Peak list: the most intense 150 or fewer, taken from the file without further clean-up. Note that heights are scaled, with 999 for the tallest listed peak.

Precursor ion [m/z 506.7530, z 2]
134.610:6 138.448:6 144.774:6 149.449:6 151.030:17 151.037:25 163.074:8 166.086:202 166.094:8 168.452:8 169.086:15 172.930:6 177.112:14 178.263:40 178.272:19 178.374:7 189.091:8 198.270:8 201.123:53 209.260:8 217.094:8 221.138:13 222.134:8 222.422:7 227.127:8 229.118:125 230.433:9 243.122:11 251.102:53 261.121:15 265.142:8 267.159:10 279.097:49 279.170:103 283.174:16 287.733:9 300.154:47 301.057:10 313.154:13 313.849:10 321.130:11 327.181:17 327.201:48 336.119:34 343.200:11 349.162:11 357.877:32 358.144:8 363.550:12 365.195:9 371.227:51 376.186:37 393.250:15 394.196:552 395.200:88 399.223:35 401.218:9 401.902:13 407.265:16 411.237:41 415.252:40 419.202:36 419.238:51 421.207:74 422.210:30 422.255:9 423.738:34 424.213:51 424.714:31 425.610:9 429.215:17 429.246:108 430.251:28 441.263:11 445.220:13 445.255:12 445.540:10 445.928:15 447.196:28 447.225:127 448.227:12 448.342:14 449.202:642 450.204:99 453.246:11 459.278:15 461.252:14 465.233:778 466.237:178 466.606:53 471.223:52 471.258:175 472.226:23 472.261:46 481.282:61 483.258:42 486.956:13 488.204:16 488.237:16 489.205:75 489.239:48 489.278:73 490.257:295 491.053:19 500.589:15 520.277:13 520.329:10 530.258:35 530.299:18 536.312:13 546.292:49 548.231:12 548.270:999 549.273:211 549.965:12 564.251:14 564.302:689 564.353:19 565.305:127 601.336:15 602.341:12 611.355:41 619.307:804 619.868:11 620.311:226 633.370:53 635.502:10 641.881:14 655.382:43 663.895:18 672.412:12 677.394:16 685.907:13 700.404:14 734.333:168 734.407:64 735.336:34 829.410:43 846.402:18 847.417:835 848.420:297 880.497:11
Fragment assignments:
mz,ion
166.09,y1
279.17,y2
394.20,y3
465.23,y4
564.30,y5
734.41,y7
279.10,b2
336.12,b3
449.20,b4
548.27,b5
619.31,b6
734.33,b7
847.42,b8
376.19,y3-H2O
447.23,y4-H2O
546.29,y5-H2O
530.26,b5-H2O
829.41,b8-H2O
251.10,a2
421.21,a4
520.28,a5
201.12,internal-DL-CO
229.12,internal-DL
300.15,internal-ADL
399.22,internal-IVAD
395.20,y3 isotope
422.21,a4 isotope
448.23,y4-H2O isotope
450.20,b4 isotope
466.24,y4 isotope
549.27,b5 isotope
565.31,y5 isotope
620.31,b6 isotope
735.34,b7 isotope
848.42,b8 isotope
Rank 1: DYGIVADLF
Posterior probability: 99%
Formula: C48H69N9O15; Monoisotopic mass: 1011.4913 Da; Mass error: +0.1 ppm; Matched intensity: 75%; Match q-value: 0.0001; Taxon: Homo sapiens; Order taken from the database: D1-Y2

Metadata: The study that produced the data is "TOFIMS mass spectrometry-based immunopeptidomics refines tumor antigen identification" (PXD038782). The analysed material came from Homo sapiens. Prep note: protease digestion skipped. Ions fragmented via CID.